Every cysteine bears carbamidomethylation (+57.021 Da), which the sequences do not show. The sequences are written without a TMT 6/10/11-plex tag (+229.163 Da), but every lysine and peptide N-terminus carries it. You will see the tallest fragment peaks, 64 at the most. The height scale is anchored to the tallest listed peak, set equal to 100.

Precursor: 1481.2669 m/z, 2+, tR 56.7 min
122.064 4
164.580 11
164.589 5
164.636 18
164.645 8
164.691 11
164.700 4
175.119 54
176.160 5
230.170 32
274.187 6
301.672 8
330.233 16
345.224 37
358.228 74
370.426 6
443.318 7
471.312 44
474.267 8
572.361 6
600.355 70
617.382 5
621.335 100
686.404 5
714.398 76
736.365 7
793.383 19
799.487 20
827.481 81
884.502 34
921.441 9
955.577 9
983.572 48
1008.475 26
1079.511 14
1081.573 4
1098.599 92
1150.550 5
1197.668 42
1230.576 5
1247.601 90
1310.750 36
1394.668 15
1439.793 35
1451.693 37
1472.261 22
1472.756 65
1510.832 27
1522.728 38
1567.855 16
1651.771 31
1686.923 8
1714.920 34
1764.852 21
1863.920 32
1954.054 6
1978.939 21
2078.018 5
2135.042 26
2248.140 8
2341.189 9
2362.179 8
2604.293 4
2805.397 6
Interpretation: QLENLGVDVIEAGFPAASQGDFEAVR, 99%
PTMs: only the fixed ones
Mass error: +3.7 ppm
Bonds covered: 25 of 25
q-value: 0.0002
Source protein: 2-isopropylmalate synthase (leuA, A0A6P1ZK87)
Annotation: 175.119 y1, 274.187 y2, 345.224 y3, 474.267 y4, 621.335 y5, 736.365 y6, 793.383 y7, 921.441 y8, 1008.475 y9, 1079.511 y10, 1150.550 y11, 1247.601 y12, 1394.668 y13, 1451.693 y14, 1522.728 y15, 1651.771 y16, 1764.852 y17, 1863.920 y18, 1978.939 y19, 2078.018 y20, 2135.042 y21, 2248.140 y22, 2362.179 y23, 2604.293 y25, 358.228 b1, 471.312 b2, 600.355 b3, 714.398 b4, 827.481 b5, 884.502 b6, 983.572 b7, 1098.599 b8, 1197.668 b9, 1310.750 b10, 1439.793 b11, 1510.832 b12, 1567.855 b13, 1714.920 b14, 1954.054 b17, 2341.189 b21, 1230.576 y12-NH3, 1081.573 b8-NH3, 330.233 a1, 443.318 a2, 572.361 a3, 686.404 a4, 799.487 a5, 955.577 a7, 1686.923 a14, 1472.261 p-H2O++, 1472.756 p-NH3++, 230.170 intact tag

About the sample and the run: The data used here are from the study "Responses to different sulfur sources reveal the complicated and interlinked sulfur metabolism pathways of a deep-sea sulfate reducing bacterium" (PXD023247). This one is from Oceanidesulfovibrio marinus. Proteins were proteolysed with trypsin. Instrument used: Q Exactive Plus. Fragmentation used: HCD.